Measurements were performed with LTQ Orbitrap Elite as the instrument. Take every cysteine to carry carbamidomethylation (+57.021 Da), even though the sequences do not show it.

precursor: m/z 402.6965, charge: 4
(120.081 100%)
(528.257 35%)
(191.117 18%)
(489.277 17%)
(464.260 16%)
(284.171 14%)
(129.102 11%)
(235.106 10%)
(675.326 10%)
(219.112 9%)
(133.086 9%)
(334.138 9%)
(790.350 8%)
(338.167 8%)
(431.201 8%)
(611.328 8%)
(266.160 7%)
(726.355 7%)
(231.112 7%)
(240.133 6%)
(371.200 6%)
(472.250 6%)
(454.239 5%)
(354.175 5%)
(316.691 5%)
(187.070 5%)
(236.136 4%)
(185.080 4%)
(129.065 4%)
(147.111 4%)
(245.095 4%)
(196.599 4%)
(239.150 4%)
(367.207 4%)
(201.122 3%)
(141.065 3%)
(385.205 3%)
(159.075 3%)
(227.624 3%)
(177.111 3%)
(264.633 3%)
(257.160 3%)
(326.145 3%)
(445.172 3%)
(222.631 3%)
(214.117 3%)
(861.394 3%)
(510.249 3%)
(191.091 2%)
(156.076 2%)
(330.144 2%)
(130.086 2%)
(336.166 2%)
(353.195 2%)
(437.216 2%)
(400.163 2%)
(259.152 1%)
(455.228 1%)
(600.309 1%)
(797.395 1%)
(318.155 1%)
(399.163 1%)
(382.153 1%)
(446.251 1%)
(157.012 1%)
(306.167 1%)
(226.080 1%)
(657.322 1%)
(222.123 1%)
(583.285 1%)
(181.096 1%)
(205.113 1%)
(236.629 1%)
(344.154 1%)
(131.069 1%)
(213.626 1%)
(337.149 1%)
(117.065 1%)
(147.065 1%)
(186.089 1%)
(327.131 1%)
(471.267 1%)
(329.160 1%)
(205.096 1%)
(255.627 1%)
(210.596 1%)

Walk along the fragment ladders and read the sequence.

Precursor (4+) at m/z 402.6965: neutral mass 1606.757 Da.

From a start of water plus a proton (19.018), the y ions read from the C-terminal end:
y1 147.111: +128.093 = K
y2 284.171: +137.060 = H
y3 431.201: +147.030 = M(+15.99)
y4 528.257: +97.056 = P
y5 675.326: +147.069 = F
y6 790.350: +115.024 = D
y7 861.394: +71.044 = A
Final y -> MH+: 746.37 = a gap, not read here

b ladder, read from the N-terminal end, beginning with a proton (1.007):
b2 257.160: +256.153 = a gap that could be K + Q
b3 371.200: +114.040 = N
b4 472.250: +101.050 = T
b5 600.309: +128.059 = Q

From b 600.309, y 861.394 and the neutral mass: 147.07 = F

So far the sequence reads {256.153}NTQFADFPM(+15.99)HK, with masses in place of the unread parts.

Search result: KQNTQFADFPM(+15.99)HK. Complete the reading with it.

256.153 Da is KQ, whose residues add up to 256.154.
Calculated mass 1606.756 Da; observed 1606.757 Da.

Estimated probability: 98%
Peak assignments: 120.081 b2-H2O^2+ | 528.257 y4 | 191.117 internal FA-CO | 464.260 y4-CH4SO | 284.171 y2 | 129.102 y1-H2O | 675.326 y5 | 219.112 internal FA | 334.138 internal FAD | 790.350 y6 | 338.167 y5^2+ | 431.201 y3 | 611.328 y5-CH4SO | 266.160 y2-H2O | 726.355 y6-CH4SO | 240.133 b2-NH3 | 371.200 b3 | 472.250 b4 | 454.239 b4-H2O | 354.175 b3-NH3 | 187.070 internal AD | 147.111 y1 | 245.095 internal PM(+15.99) | 239.150 b2-H2O | 367.207 y3-CH4SO | 159.075 internal AD-CO | 227.624 b4-H2O^2+ | 264.633 y4^2+ | 257.160 b2 | 326.145 internal QNT-H2O | 861.394 y7 | 510.249 y4-H2O | 130.086 y1-NH3 | 353.195 b3-H2O | 455.228 b4-NH3 | 600.309 b5 | 797.395 y7-CH4SO | 382.153 internal PM(+15.99)H | 306.167 y5-CH4SO^2+ | 583.285 b5-NH3 | 236.629 b4^2+ | 344.154 internal QNT